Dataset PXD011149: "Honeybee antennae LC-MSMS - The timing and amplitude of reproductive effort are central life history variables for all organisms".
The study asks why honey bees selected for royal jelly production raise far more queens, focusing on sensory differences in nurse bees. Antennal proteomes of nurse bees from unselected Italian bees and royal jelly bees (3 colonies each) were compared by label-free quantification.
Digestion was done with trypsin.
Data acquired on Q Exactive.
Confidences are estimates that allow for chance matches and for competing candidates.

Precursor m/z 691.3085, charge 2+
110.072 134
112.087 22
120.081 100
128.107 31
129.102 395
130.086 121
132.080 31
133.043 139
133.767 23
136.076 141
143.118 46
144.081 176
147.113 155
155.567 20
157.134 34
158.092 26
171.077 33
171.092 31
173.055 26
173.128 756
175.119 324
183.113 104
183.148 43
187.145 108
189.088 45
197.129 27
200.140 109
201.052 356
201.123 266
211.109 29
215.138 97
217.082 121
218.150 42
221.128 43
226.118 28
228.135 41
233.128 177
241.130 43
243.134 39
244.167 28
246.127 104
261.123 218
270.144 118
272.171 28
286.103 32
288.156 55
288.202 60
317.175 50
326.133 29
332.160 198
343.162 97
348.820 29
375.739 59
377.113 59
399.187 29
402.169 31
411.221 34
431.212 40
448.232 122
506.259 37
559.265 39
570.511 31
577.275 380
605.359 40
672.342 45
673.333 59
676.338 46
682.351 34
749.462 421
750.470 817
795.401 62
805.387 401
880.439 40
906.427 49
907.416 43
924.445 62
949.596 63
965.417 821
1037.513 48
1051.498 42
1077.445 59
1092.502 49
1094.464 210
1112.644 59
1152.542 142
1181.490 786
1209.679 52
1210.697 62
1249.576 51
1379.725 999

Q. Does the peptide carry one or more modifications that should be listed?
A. Affirmative: carbamidomethylation on C5 and carbamidomethylation on C9.

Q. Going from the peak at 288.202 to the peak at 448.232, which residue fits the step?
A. The interval measures 160.030 and matches cysteine (C) with carbamidomethylation, residue mass 160.031.

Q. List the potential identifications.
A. SLSEC[+57.0215]LDEC[+57.0215]LR
Match probability: 0.99

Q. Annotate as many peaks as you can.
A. y7 965.417, y9 1181.490, a2 173.128, y6 805.387, y4 577.275, y1 175.119, b2 201.123, y8 1094.464, C(cam) immonium 133.043, y3 448.232, b3-H2O 270.144, b2-H2O 183.113, y2 288.202, int. SEC[+57.0215] 377.113, b3 288.156, y4-H2O 559.265, b4-H2O 399.187, y1-NH3 158.092, R-NH3 immonium 112.087

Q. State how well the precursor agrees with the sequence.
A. Compared with the calculated m/z (691.3080), the error amounts to +0.8 ppm.

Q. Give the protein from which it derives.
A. Uncharacterized protein LOC724520 isoform X1 (LOC724520, A0A7M7MNK0), residues 376 to 386.

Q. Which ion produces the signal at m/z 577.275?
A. That's y4 at m/z 577.275, in other words the last 4 residues (ECLR), charge 1+.